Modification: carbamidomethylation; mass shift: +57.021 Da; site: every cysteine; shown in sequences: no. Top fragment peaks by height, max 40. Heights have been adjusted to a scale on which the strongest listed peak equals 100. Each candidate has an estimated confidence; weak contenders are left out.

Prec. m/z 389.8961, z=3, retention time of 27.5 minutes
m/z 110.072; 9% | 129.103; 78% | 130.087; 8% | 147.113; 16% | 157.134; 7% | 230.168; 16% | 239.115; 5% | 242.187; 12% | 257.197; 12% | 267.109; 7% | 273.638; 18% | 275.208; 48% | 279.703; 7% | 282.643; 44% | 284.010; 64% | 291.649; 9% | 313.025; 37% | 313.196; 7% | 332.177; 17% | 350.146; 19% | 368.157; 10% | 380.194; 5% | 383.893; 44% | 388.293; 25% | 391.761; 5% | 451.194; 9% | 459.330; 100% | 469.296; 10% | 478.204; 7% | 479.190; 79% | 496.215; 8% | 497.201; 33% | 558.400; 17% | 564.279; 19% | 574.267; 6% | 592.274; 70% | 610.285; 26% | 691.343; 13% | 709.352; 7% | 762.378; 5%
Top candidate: ETHEIVAIKK
Certainty: high
Precursor mass error: +0.5 ppm; Explained intensity: 73%; Taxon: Homo sapiens; Precursor neutral mass: 1166.666 Da; Residues the ladder does not order: E1-T2
Annotation: [(110.072, "immonium H"), (129.103, "y1-H2O"), (130.087, "y1-NH3"), (147.113, "y1"), (230.168, "y4 2+"), (239.115, "internal-TH"), (242.187, "internal-IK"), (257.197, "y2-H2O"), (267.109, "internal-HE"), (275.208, "y2"), (279.703, "y5 2+"), (350.146, "b3-H2O"), (368.157, "b3"), (380.194, "internal-HEI"), (383.893, "precursor-H2O 3+"), (388.293, "y3"), (391.761, "y7-H2O 2+"), (459.330, "y4"), (469.296, "y8 2+"), (479.190, "b4-H2O"), (497.201, "b4"), (558.400, "y5"), (592.274, "b5-H2O"), (610.285, "b5"), (691.343, "b6-H2O"), (709.352, "b6"), (762.378, "b7-H2O")]

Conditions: The origin of the sample is Homo sapiens. The protein sample was treated with trypsin for digestion. The spectra were recorded with HCD fragmentation.